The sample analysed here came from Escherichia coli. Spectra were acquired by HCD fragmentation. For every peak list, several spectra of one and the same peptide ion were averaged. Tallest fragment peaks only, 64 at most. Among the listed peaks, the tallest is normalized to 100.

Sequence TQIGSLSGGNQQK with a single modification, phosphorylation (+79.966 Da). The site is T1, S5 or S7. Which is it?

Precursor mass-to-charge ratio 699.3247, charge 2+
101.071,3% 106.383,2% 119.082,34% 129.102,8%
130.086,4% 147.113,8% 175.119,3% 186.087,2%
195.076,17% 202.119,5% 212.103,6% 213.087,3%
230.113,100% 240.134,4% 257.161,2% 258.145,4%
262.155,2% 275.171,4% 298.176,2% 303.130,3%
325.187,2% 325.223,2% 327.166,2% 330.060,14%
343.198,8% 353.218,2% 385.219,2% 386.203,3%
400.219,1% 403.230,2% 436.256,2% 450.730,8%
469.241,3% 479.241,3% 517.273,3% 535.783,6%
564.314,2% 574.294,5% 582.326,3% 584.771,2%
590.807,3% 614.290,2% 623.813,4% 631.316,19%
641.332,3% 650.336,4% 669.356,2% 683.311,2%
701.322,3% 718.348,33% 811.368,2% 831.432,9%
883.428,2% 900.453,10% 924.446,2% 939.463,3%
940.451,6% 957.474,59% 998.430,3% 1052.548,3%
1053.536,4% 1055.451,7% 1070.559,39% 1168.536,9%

y7 at 718.348 and y8 at 831.432 can be explained by S5 but not by S7. For b2 at 230.113, b3 at 343.198 and y11 at 1168.536, S5 gives a match and placement on T1 gives none. site: S5 | peptide: TQIGS[Phospho]LSGGNQQK.

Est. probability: 99%
Explained peaks: 230.113 (b2) | 957.474 (y10-H3PO4) | 1070.559 (y11-H3PO4) | 718.348 (y7) | 631.316 (y6) | 900.453 (y9-H3PO4) | 1168.536 (y11) | 831.432 (y8) | 129.102 (y1-H2O) | 343.198 (b3) | 450.730 (y9-H3PO4++) | 147.113 (y1) | 1055.451 (y10) | 212.103 (b2-H2O) | 535.783 (y11-H3PO4++) | 202.119 (a2) | 574.294 (y5) | 130.086 (y1-NH3) | 275.171 (y2) | 650.336 (p-H3PO4++) | 258.145 (y2-NH3) | 469.241 (b5-H3PO4) | 479.241 (y10-H3PO4++) | 213.087 (b2-NH3) | 101.071 (immonium Q) | 582.326 (b6-H3PO4) | 701.322 (y7-NH3) | 517.273 (y4) | 998.430 (y9) | 386.203 (y3-NH3) | 385.219 (y3-H2O) | 403.230 (y3) | 257.161 (y2-H2O) | 584.771 (y11++) | 614.290 (y6-NH3) | 669.356 (b7-H3PO4) | 325.187 (b3-H2O) | 400.219 (b4)